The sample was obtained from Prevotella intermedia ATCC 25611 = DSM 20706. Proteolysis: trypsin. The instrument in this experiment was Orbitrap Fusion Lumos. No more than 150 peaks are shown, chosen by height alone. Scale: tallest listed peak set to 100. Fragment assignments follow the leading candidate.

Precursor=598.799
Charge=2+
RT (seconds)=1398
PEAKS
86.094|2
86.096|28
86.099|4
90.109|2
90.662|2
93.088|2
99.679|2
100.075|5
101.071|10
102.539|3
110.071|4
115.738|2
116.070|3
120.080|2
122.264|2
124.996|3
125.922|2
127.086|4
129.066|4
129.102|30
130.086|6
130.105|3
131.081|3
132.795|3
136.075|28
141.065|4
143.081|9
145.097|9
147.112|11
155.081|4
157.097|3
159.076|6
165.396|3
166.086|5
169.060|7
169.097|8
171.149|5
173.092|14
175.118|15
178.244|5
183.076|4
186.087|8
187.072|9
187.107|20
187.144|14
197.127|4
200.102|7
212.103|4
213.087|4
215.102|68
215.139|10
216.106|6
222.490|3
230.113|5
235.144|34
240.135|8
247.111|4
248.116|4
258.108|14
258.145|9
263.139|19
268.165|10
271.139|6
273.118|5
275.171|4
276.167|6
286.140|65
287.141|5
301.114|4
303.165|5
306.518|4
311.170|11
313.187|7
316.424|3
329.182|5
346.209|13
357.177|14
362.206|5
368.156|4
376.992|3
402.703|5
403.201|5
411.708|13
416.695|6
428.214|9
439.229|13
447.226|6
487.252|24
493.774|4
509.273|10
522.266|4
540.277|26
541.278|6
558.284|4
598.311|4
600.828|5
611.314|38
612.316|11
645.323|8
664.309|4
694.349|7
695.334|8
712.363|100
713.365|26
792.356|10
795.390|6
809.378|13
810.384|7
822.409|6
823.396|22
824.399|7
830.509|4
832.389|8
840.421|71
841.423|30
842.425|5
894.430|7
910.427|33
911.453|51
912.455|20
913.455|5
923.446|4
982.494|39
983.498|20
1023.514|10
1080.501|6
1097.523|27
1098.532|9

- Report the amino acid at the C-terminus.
  Residue: arginine (R).

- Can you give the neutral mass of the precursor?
  M = (m/z − 1.00728) × 2 = 1195.583 Da.

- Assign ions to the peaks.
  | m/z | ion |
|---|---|
| 175.118 | y_1 |
| 276.167 | y_2 |
| 439.229 | y_3 |
| 540.277 | y_4 |
| 611.314 | y_5 |
| 712.363 | y_6 |
| 840.421 | y_7 |
| 911.453 | y_8 |
| 982.494 | y_9 |
| 1097.523 | y_10 |
| 215.102 | b_2 |
| 286.140 | b_3 |
| 357.177 | b_4 |
| 522.266 | y_4-H2O |
| 694.349 | y_6-H2O |
| 695.334 | y_6-NH3 |
| 822.409 | y_7-H2O |
| 823.396 | y_7-NH3 |
| 411.708 | y_7-H2O^2+ |
| 894.430 | y_8-NH3 |
| 447.226 | y_8-H2O^2+ |
| 1080.501 | y_10-NH3 |
| 187.107 | a_2 |
| 258.145 | a_3 |
| 329.182 | a_4 |
| 143.081 | AA internal |
| 159.076 | DA-CO internal |
| 187.072 | DA internal |
| 200.102 | AQ internal |
| 212.103 | QT-H2O internal |
| 230.113 | QT internal |
| 258.108 | DAA internal |
| 271.139 | AAQ internal |
| 101.071 | immonium Q |
| 136.075 | immonium Y |
| 216.106 | b_2 isotope |
| 287.141 | b_3 isotope |
| 541.278 | y_4 isotope |
| 612.316 | y_5 isotope |
| 713.365 | y_6 isotope |
| 824.399 | y_7-NH3 isotope |
| 841.423 | y_7 isotope |
| 842.425 | y_7 2nd isotope |
| 912.455 | y_8 isotope |
| 913.455 | y_8 2nd isotope |
| 983.498 | y_9 isotope |
| 1098.532 | y_10 isotope |

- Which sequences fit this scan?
  VDAAQTATYTR (almost certain, 99%)
Probably co-isolated: ATITNDAYAQK/2 at m/z 598.30, with y_1 147.112, b_2 173.092, y_2 275.171, y_3 346.209, y_4 509.273, y_7 809.378, y_8 910.427, y_9 1023.514